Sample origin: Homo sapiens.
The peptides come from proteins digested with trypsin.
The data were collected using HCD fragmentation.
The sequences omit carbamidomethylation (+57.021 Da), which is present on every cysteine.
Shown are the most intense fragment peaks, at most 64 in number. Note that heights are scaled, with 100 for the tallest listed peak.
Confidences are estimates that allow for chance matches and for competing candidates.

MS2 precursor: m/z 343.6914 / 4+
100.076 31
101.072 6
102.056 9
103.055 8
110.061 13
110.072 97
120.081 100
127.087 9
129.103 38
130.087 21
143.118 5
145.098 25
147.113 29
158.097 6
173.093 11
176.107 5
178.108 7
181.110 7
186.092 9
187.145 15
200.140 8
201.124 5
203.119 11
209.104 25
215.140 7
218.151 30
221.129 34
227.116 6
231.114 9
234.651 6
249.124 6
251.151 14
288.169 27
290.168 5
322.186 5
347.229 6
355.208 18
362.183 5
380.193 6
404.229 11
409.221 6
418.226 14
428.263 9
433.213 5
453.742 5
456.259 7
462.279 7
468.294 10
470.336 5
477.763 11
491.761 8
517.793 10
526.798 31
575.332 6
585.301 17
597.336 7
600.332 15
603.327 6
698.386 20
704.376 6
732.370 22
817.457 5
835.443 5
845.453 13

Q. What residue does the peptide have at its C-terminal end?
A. K, that is, lysine.

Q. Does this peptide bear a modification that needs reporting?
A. No.

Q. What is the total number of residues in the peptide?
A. Number of residues: 12.

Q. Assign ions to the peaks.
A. {"147.11": "y1 +K", "218.15": "y2 +A", "355.21": "y3 +H", "178.11": "y3^2", "468.29": "y4 +L", "234.65": "y4^2", "597.34": "y5 +E", "462.28": "y8^2 +RGL", "526.80": "y9^2 +E", "600.33": "y10^2 +F", "173.09": "b2 +AT", "409.22": "b11^3", "129.10": "y1-18", "130.09": "y1-17", "200.14": "y2-18", "201.12": "y2-17", "290.17": "y5-18^2", "517.79": "y9-18^2", "145.10": "a2", "181.11": "internal HA-28", "209.10": "internal HA", "221.13": "internal TF-28", "231.11": "internal TF-18", "249.12": "internal TF", "251.15": "internal LH", "322.19": "internal LHA", "362.18": "internal ELH-18", "380.19": "internal ELH", "456.26": "internal ERGL", "102.06": "imm(E)", "110.07": "imm(H)", "120.08": "imm(F)"}

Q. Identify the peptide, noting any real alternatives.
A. ATFERGLELHAK
Est. probability: 0.99
Competing matches: none

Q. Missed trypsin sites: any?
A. 1; cleavage was missed after R5.

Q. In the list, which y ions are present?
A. y1, y2, y3, y4, y5, y8, y9 and y10.

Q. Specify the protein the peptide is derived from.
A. Electron transfer flavoprotein-ubiquinone oxidoreductase, mitochondrial (ETFDH, Q16134), residues 229 to 240.